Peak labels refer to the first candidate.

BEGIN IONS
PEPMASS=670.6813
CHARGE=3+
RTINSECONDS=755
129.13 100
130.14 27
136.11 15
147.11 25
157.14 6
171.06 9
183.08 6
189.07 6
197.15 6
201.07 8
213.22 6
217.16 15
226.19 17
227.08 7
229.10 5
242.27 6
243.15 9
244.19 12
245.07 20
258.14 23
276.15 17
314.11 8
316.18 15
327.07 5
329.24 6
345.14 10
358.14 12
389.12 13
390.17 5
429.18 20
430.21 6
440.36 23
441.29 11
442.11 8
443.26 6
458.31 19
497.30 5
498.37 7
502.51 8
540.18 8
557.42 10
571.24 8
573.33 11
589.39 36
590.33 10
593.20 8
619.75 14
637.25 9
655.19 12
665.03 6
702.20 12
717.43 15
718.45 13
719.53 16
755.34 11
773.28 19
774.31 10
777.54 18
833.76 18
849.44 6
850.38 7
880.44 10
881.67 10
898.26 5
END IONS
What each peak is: {"y1 +K": 147.11, "y2 +E": 276.15, "y3 +L": 389.12, "y4 +I": 502.51, "y5 +S": 589.39, "y6 +K": 717.43, "y7 +Y": 880.44, "y8++ +D": 498.37, "y10++ +LE": 619.75, "y11++ +A": 655.19, "y12++ +E": 719.53, "y14++ +LD": 833.76, "y16+++ +DK": 637.25, "b2 +TD": 217.16, "b3 +K": 345.14, "b4 +L": 458.31, "b5 +D": 573.33, "b6 +E": 702.20, "b7 +A": 773.28, "y1-H2O": 129.13, "y2-H2O": 258.14, "a2": 189.07, "b7-H2O or b13++": 755.34, "immonium Y": 136.11, "y5 13C": 590.33, "b7 13C": 774.31}
Sequences that fit:
1. TDKLDEALEDYKSILEK	99%
PTMs: none
Formula: C88H144N20O33
Precursor error: +0.8 ppm
Matched intensity: 55%
Cleavages seen: 15 of 16
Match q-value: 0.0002
Neutral mass: 2009.022 Da

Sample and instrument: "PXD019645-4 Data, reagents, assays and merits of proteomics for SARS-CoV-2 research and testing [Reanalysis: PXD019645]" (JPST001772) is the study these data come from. Enzyme: trypsin. These spectra were measured on Orbitrap Fusion Lumos. Low-resolution MS/MS; allow 0.5 m/z on fragment masses.